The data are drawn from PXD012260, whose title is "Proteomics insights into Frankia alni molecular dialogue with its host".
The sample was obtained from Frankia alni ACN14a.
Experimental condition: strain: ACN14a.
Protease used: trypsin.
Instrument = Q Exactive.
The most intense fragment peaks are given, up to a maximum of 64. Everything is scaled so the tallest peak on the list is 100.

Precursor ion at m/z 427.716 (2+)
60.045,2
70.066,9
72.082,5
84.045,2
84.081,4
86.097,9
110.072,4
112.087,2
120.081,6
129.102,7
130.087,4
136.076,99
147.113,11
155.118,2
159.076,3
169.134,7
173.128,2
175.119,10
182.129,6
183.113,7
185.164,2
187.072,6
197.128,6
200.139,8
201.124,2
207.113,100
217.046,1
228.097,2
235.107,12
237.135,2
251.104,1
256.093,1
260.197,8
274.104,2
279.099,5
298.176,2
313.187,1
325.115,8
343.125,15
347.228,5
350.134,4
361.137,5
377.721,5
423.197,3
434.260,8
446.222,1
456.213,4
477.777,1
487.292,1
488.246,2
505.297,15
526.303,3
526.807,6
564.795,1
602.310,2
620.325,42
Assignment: AYDASSIK
Confidence: near certain, 99%
Molecular formula: C37H59N9O14
Monoisotopic mass: 853.4181 Da
Matched intensity: 74%
Species: Frankia alni
Measured neutral mass: 853.417 Da
Peak assignments: 147.113 (y1) | 260.197 (y2) | 347.228 (y3) | 434.260 (y4) | 505.297 (y5) | 620.325 (y6) | 235.107 (b2) | 350.134 (b3) | 129.102 (y1-H2O) | 130.087 (y1-NH3) | 487.292 (y5-H2O) | 602.310 (y6-H2O) | 207.113 (a2) | 159.076 (int. AS) | 173.128 (int. SI-CO) | 183.113 (int. SI-H2O) | 187.072 (int. DA) | 201.124 (int. SI) | 251.104 (int. YD-CO) | 256.093 (int. DAS-H2O) | 274.104 (int. DAS) | 279.099 (int. YD) | 361.137 (int. DASS) | 60.045 (Imm-S) | 84.081 (Imm-K-NH3) | 86.097 (Imm-L/I) | 136.076 (Imm-Y)